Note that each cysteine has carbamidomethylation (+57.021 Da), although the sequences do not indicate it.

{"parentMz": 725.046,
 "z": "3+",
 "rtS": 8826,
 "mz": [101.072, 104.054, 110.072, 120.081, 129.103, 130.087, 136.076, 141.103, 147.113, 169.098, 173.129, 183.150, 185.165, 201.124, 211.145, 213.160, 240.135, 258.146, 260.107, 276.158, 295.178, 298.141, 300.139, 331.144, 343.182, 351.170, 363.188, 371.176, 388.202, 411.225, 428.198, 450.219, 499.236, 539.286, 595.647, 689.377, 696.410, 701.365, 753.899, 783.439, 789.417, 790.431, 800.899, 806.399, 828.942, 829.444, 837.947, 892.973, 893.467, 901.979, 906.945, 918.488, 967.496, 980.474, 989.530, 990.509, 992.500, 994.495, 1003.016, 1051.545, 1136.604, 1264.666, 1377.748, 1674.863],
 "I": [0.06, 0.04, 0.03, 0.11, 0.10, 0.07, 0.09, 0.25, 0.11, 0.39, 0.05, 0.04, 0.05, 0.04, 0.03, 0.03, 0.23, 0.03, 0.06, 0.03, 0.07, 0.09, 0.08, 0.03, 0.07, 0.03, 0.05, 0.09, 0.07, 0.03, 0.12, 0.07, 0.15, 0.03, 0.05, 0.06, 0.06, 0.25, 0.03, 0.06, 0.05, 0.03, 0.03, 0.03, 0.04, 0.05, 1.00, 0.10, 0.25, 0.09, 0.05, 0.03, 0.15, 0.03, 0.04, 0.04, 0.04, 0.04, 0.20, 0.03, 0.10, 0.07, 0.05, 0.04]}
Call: APAMQPAEIQFAQRLASSEK (0.99)
Theoretical neutral mass: 2172.0997 Da | Matched intensity: 85% | Bonds covered: 17 of 19 | Protein match: Ribosomal RNA processing protein 1 homolog B (RRP1B, Q14684) | Species: Homo sapiens | Residues whose order the peaks leave open: R14-A16
Labelled peaks: 101.072 [Q immonium], 104.054 [M immonium], 120.081 [F immonium], 129.103 [y1-H2O], 130.087 [y1-NH3], 141.103 [a2], 147.113 [y1], 169.098 [b2], 240.135 [b3], 258.146 [y2-H2O], 260.107 [internal MQ], 276.158 [y2], 298.141 [internal PAE], 300.139 [internal PAM], 331.144 [internal AMQ], 343.182 [a4], 363.188 [y3], 371.176 [b4], 411.225 [internal PAEI], 428.198 [internal PAMQ], 450.219 [y4], 499.236 [b5], 539.286 [internal PAEIQ], 689.377 [y12++], 701.365 [y19+++], 753.899 [y13++], 789.417 [y14++], 790.431 [y7], 828.942 [y15-H2O++], 829.444 [y15-NH3++], 837.947 [y15++], 892.973 [y16-H2O++], 893.467 [y16-NH3++], 901.979 [y16++], 918.488 [y8], 967.496 [y17++], 989.530 [y9], 994.495 [y18-NH3++], 1003.016 [y18++], 1051.545 [y19++], 1136.604 [y10], 1264.666 [y11], 1377.748 [y12], 1674.863 [y15]

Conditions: Species: Homo sapiens. Conditions of this sample: method: Q Exactive, LC-MS/MS. Proteolysis: trypsin. Ions fragmented via HCD.